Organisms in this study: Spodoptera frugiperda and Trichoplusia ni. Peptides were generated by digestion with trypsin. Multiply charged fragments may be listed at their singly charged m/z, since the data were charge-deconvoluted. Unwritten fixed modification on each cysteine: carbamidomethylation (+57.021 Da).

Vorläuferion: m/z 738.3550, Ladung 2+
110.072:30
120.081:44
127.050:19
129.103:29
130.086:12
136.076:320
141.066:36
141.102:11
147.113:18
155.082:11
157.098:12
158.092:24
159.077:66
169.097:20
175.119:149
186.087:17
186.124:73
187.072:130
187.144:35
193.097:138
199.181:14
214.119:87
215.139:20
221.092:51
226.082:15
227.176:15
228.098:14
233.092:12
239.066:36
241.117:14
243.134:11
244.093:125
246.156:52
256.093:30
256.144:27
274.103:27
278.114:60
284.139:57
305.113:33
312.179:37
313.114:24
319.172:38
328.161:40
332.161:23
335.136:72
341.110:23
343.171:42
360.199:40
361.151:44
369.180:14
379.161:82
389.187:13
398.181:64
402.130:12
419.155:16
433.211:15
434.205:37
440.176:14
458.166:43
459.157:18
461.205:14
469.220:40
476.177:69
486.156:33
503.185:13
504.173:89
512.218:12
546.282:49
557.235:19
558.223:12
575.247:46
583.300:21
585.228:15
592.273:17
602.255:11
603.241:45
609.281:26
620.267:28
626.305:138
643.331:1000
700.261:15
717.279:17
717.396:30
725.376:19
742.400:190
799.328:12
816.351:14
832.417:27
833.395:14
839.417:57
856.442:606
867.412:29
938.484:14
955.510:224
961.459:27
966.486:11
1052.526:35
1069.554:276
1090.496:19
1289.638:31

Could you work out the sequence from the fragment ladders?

The precursor m/z of 738.3550 at charge 2+ translates to a neutral mass of 1474.695 Da.

y series, read from the C-terminus, beginning at water plus a proton (19.018):
y1 175.119: +156.101 = R
y2 246.156: +71.037 = A
y3 360.199: +114.043 = N
y4 546.282: +186.083 = W
y5 643.331: +97.049 = P
y6 742.400: +99.069 = V
y7 856.442: +114.042 = N
y8 955.510: +99.068 = V
y9 1069.554: +114.044 = N
y11 1289.638: +220.084 = a gap that may be G + Y (this step gives no order)
From: last y ion; to: whole peptide (MH+); difference: 186.06 = a gap that may be W, or A + D, or E + G (this step gives no order)

Series: b; read from: N-terminus; start: a proton (1.007):
b(n) 187.072: +186.065 = a gap that may be W, or A + D, or E + G (this step gives no order)
b(n) 244.093: +57.021 = G
b(n) 620.267: +376.174 = a gap that this step does not resolve

The complement of y 1069.554 lies 163.06 from b 244.093: Y

Combined: [gap 186.065]GYNVNVPWNAR. These steps give only the mass of each gap.

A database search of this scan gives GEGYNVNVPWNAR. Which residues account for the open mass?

186.065 = GE (calculated 186.064)
The whole peptide comes to 1474.695 Da, against 1474.695 measured.

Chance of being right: 0.99
Annotation:
- 136.076: imm Y
- 158.092: y1-17
- 159.077: a2
- 175.119: y1
- 186.087: internal-NA
- 186.124: internal-NV-28
- 187.072: b2
- 193.097: internal-GY-28
- 214.119: internal-NV
- 221.092: internal-GY
- 226.082: b3-18
- 244.093: b3
- 246.156: y2
- 256.144: internal-PW-28
- 278.114: internal-YN
- 284.139: internal-PW
- 328.161: internal-NVN
- 335.136: internal-GYN
- 343.171: y3-17
- 360.199: y3
- 398.181: internal-PWN
- 434.205: internal-GYNV
- 469.220: internal-PWNA
- 503.185: b5-18
- 504.173: b5-17
- 546.282: y4
- 592.273: a6
- 602.255: b6-18
- 603.241: b6-17
- 620.267: b6
- 626.305: y5-17
- 643.331: y5
- 717.279: b7-17
- 725.376: y6-17
- 742.400: y6
- 816.351: b8-17
- 839.417: y7-17
- 856.442: y7
- 938.484: y8-17
- 955.510: y8
- 1052.526: y9-17
- 1069.554: y9
- 1289.638: y11